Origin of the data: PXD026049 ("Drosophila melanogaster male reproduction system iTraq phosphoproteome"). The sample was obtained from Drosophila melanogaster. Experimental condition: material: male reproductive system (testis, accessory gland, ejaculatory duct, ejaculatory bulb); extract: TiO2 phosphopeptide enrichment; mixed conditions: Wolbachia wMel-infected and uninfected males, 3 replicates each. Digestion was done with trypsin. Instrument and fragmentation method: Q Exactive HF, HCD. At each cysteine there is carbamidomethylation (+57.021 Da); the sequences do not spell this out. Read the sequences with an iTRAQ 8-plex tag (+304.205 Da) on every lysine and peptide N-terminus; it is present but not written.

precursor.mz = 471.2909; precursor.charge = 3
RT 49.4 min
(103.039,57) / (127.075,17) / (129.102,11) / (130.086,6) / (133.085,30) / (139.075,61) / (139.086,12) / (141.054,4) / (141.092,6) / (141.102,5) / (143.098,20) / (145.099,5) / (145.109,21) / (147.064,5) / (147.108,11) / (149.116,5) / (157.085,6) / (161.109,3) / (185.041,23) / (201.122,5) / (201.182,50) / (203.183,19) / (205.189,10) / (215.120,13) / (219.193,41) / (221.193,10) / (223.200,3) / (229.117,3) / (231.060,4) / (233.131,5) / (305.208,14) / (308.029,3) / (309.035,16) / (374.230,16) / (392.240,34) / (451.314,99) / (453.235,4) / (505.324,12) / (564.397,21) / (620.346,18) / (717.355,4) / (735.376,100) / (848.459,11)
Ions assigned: 735.376 is b4 | 451.314 is y1 | 392.240 is b1 | 564.397 is y2 | 620.346 is b3 | 305.208 is cleaved tag | 505.324 is b2 | 848.459 is b5
Call: SIDDLIK
Certainty: long shot, 25%
Alternatives: SIDDIIK [long shot, 25%]; SLDDLLK [long shot, 25%]; SLDDIIK [long shot, 25%]
Neutral mass: 1410.851 Da